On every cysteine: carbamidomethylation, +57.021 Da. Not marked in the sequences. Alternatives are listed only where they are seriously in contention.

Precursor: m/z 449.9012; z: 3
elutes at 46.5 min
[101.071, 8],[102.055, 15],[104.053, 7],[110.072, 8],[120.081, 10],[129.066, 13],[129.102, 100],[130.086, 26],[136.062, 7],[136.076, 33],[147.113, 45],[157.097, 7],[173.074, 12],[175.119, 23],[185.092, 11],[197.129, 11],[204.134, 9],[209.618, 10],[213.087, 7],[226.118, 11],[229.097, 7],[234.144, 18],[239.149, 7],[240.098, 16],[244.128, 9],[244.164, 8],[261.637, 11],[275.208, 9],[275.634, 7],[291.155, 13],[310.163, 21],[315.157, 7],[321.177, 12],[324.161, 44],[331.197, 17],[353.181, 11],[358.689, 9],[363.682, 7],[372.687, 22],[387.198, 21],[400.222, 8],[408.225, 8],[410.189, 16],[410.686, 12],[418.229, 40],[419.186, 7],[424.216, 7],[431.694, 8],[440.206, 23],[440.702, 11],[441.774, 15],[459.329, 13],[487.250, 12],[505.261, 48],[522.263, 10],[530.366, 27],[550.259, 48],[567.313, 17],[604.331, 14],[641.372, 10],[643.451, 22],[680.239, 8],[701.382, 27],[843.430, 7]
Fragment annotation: 102.06 is immonium E, 129.10 is y1-H2O, 130.09 is y1-NH3, 136.08 is immonium Y, 147.11 is y1, 157.10 is internal SP-CO, 185.09 is internal SP, 197.13 is internal PV, 209.62 is y4++, 213.09 is b2-H2O, 234.14 is y2, 244.13 is y5-H2O++, 275.63 is b4++, 315.16 is b5-H2O++, 321.18 is y3, 324.16 is b5++, 363.68 is b6-H2O++, 372.69 is b6++, 387.20 is b3, 400.22 is y4-H2O, 418.23 is y4, 487.25 is y5-H2O, 505.26 is y5, 522.26 is a4, 550.26 is b4, 604.33 is y6, 701.38 is y7, 843.43 is b7
Match: TERYPPVSPSSK
Match confidence: confident, 99%
Chemical formula: C59H94N16O20
Theoretical neutral mass: 1346.6830 Da
Error: -0.9 ppm
Backbone bonds with an ion: 9 of 11

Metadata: Species listed for the study: Macaca mulatta and Rattus norvegicus. Enzyme: trypsin. The instrument in this experiment was Q Exactive.